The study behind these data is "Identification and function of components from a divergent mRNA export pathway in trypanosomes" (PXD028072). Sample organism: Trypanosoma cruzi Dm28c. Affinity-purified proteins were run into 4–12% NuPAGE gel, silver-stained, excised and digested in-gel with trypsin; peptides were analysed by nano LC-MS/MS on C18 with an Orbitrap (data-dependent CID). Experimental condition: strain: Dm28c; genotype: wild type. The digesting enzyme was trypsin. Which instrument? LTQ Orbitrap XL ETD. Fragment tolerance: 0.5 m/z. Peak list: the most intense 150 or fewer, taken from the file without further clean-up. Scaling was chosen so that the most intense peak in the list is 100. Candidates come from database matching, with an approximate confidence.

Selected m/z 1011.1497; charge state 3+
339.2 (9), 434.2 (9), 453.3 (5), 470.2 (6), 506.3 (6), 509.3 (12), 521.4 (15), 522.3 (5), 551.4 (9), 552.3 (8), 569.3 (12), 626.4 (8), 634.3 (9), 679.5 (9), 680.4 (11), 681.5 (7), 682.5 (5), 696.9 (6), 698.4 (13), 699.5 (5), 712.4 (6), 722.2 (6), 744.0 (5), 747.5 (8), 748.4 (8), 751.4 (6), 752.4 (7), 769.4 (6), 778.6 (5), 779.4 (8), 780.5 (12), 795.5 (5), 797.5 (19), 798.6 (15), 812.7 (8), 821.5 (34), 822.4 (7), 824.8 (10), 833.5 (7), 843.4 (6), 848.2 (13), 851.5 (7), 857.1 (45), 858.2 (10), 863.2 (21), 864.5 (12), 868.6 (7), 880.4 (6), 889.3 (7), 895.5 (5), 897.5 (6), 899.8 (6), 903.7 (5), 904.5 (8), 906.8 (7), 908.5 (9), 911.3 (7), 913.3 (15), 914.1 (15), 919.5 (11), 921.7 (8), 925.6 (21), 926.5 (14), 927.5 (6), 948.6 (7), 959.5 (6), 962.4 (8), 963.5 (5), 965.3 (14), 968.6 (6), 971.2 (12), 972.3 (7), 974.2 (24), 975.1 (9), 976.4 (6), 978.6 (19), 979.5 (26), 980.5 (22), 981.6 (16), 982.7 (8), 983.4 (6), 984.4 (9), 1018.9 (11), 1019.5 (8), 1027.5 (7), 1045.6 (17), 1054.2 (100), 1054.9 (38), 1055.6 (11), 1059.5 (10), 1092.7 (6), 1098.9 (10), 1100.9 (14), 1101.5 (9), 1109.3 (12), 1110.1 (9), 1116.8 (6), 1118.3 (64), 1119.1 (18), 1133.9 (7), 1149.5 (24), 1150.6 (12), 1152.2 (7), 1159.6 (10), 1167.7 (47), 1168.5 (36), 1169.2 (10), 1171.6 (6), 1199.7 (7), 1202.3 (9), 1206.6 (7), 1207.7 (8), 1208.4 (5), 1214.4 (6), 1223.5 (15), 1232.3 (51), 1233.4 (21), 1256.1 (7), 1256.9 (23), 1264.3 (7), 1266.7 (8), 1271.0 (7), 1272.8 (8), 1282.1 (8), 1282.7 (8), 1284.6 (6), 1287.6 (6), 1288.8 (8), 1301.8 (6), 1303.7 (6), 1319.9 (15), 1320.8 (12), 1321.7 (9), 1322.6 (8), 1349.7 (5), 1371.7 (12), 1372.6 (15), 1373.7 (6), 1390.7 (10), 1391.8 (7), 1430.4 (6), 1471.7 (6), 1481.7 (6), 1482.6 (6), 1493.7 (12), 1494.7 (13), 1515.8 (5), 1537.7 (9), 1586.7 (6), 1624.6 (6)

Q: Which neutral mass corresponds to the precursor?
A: With 1.00728 as the proton mass, (m/z − 1.00728) × 3 = 3030.427 Da.

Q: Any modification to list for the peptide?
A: Yes. Present: carbamidomethylation on C14 and carbamidomethylation on C15.

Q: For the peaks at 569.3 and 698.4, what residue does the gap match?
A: The spacing comes out at 129.1. That corresponds to glutamate (E), residue mass 129.0.

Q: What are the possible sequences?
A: ELNLVEVQAPLLAC(cam)C(cam)GDGTQDNLSGTEK
Confidence: high, 99%

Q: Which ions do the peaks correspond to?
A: 1054.2 [y20 2+]; 1118.3 [y21 2+]; 1232.3 [y23 2+]; 1167.7 [y22 2+]; 857.1 [y16 2+]; 821.5 [y15 2+]; 979.5 [b9-NH3]; 1149.5 [y11]; 925.6 [b8]; 978.6 [b9-H2O]; 797.5 [b7]; 521.4 [y5]; 913.3 [y17 2+]; 1319.9 [b12]; 926.5 [b8 iso1]; 698.4 [b6]; 1320.8 [b12 iso1]; 569.3 [b5]; 1150.6 [y11 iso1]; 780.5 [b7-NH3]; 1018.9 [y19 2+]; 680.4 [b6-H2O]; 1390.7 [b13]; 634.3 [y6]; 551.4 [b5-H2O]; 339.2 [b3-H2O]; 908.5 [b8-NH3]; 434.2 [y4]; 748.4 [y7]; 779.4 [b7-H2O]; 1391.8 [b13 iso1]; 1092.7 [y10]; 1301.8 [b12-H2O]; 470.2 [b4]; 1481.7 [y14]; 1482.6 [y14 iso1]; 1303.7 [y13-H2O]; 522.3 [y5 iso1]; 453.3 [b4-NH3]; 699.5 [b6 iso1]